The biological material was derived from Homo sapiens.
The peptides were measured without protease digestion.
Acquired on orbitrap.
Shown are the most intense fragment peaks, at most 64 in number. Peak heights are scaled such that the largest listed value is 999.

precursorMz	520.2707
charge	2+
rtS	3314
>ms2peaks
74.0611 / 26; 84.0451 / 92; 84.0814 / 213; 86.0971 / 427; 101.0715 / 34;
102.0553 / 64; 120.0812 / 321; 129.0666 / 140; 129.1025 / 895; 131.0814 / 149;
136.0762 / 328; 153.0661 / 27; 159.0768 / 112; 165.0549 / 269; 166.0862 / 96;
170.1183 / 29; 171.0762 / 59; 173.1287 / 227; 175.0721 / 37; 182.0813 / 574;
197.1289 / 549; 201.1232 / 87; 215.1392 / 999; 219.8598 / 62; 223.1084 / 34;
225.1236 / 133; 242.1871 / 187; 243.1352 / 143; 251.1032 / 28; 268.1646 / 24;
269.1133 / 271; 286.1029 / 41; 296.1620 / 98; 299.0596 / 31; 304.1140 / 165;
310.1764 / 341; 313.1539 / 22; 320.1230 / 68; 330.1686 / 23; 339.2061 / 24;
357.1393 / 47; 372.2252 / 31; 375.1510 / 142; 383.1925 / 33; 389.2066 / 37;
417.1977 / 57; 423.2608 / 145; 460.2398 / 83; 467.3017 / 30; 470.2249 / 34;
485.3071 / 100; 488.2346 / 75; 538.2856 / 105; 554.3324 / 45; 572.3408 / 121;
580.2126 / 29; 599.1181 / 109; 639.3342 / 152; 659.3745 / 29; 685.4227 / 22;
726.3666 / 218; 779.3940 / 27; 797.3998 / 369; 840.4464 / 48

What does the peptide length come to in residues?
Length: 9 residues.

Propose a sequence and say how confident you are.
#1 EIASTDLKY (0.99)

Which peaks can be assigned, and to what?
ion	m/z
y1	182.0813
y2	310.1764
y3	423.2608
y4	538.2856
y5	639.3342
y6	726.3666
y7	797.3998
b2	243.1352
y7-H2O	779.3940
b2-H2O	225.1236
b3-H2O	296.1620
b4-H2O	383.1925
b8-H2O	840.4464
a1	102.0553
a2	215.1392
internal AS-CO	131.0814
internal AS	159.0768
internal LK	242.1871
internal STD-H2O	286.1029
internal STD	304.1140
internal TDL	330.1686
internal ASTD	375.1510
internal STDL	417.1977
immonium T	74.0611
immonium E-H2O	84.0451
immonium K-NH3	84.0814
immonium L/I	86.0971
immonium Y	136.0762